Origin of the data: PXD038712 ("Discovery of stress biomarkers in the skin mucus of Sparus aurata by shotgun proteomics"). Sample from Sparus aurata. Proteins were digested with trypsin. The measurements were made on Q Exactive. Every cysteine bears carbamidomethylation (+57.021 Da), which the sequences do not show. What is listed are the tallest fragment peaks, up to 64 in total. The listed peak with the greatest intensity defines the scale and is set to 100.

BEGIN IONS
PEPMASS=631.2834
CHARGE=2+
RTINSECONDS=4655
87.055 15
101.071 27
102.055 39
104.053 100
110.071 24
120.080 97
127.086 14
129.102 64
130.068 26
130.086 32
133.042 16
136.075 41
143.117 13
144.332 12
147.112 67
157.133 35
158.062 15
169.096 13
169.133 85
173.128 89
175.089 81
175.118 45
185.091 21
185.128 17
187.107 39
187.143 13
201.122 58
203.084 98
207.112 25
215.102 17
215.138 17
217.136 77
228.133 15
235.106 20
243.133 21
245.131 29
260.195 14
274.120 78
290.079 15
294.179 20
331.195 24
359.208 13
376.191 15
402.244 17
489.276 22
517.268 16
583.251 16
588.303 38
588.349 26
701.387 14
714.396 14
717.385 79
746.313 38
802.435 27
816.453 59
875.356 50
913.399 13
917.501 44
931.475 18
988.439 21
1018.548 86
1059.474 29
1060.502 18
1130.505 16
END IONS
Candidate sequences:
1. MAAIEYCEFK (prob. 0.99)
Formula: C56H84N12O17S2
Monoisotopic mass: 1260.5519 Da
Precursor mass error: +0.3 ppm
Cleavages seen: 8 of 9
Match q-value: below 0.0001
Organism: Sparus aurata
Measured neutral mass: 1260.552 Da
Order not fixed by the main ion series: C7-E8
Ions assigned:
m/z 102.055: immonium E
m/z 104.053: immonium M
m/z 120.080: immonium F
m/z 129.102: y(1)-H2O
m/z 130.086: y(1)-NH3
m/z 133.042: immonium C(cam)
m/z 136.075: immonium Y
m/z 147.112: y(1)
m/z 175.089: a(2)
m/z 203.084: b(2)
m/z 274.120: b(3)
m/z 294.179: y(2)
m/z 583.251: y(4)
m/z 746.313: y(5)
m/z 875.356: y(6)
m/z 988.439: y(7)
m/z 1059.474: y(8)
m/z 1130.505: y(9)
Likely also present: SLEETLADVQR (2+), giving y(1) 175.118, b(2) 201.122, y(3) 402.244, y(4) 517.268, y(5) 588.303, y(6) 701.387, y(7) 802.435, y(8) 931.475